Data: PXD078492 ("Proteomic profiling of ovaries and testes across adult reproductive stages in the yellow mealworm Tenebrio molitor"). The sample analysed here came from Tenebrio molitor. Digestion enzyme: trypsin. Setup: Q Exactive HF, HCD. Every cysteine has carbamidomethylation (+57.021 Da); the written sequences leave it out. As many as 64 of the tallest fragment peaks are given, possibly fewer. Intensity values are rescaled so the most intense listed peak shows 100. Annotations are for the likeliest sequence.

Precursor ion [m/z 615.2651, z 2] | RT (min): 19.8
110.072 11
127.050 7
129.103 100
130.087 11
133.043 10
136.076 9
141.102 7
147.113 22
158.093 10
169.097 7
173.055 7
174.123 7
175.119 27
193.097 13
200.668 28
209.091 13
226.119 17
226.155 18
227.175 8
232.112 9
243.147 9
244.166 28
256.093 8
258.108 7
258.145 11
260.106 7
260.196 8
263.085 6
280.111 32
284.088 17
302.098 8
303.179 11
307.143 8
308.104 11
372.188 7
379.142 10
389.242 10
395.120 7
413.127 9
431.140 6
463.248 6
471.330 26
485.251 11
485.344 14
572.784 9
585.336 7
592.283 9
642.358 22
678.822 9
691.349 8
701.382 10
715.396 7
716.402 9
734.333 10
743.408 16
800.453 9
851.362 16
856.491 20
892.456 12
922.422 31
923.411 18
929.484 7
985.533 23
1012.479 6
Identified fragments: 175.119 is y1 +R, 463.248 is y3 +CK, 592.283 is y4 +E, 691.349 is y5 +V, 922.422 is y7 +AC, 308.104 is b2 +CF, 379.142 is b3 +A, 158.093 is y1-NH3, 133.043 is a1, 280.111 is a2
Best match: CFACVECKR (confident)
Molecular formula: C49H80N16O15S3
Monoisotopic mass: 1228.5151 Da
Matched intensity: 18%
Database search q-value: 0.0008
Species: Tenebrio molitor
Precursor neutral mass: 1228.516 Da
Stretches of unproven order: C1-F2, C7-K8